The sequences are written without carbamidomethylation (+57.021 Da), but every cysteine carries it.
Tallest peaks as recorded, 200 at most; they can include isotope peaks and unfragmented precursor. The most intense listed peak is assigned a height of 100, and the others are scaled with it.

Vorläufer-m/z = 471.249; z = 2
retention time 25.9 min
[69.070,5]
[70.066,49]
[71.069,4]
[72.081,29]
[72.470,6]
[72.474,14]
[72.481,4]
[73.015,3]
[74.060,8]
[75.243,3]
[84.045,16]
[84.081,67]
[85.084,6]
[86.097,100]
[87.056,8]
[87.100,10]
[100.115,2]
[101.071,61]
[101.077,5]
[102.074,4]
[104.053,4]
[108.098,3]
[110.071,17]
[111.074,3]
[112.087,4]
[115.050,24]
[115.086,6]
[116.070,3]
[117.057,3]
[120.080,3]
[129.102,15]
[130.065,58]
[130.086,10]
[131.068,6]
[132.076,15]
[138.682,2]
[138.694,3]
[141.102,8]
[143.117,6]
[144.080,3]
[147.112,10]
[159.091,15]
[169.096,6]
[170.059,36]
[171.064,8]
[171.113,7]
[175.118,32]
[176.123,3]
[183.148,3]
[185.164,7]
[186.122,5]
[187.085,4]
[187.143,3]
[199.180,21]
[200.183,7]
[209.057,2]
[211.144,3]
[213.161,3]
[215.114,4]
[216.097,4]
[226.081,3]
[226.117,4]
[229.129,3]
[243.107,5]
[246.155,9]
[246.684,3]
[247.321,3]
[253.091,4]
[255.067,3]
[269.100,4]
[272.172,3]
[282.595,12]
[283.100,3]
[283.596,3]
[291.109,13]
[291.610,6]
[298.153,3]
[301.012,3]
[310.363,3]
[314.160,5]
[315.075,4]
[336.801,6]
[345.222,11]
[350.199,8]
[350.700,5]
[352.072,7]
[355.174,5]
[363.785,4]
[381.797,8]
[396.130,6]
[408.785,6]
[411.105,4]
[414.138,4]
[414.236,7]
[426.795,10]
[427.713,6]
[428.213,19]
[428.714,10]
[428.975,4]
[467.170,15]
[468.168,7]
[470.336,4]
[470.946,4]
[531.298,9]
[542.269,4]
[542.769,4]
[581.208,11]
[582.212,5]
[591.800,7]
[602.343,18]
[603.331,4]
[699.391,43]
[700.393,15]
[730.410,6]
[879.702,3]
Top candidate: GGQPAWVAR
P(correct): 0.99
Mods: none
Bonds covered: 7 of 8
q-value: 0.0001
Precursor neutral mass: 940.483 Da
Order not fixed by the main ion series: none
Peak identities:
  101.071 imm. Q
  70.066 imm. P
  699.391 y(6)+
  175.118 y(1)+
  72.081 imm. V
  115.050 b(2)+
  602.343 y(5)+
  84.045 imm. Q-NH3
  159.091 imm. W
  700.393 y(6)+ isotope
  345.222 y(3)+
  246.155 y(2)+
  531.298 y(4)+
  87.056 a(2)+
  350.199 y(6)++
  243.107 b(3)+
  355.174 internal PAW
  350.700 y(6)++ isotope
  215.114 a(3)+
  112.087 imm. R-NH3
  102.074 imm. Q isotope
  71.069 imm. P isotope
  229.129 y(2)-NH3+
  176.123 y(1)+ isotope
  226.081 b(3)-NH3+

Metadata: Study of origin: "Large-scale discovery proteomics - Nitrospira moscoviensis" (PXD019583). The origin of the sample is Nitrospira moscoviensis. Protein cleavage by trypsin. Spectra were acquired on Q Exactive.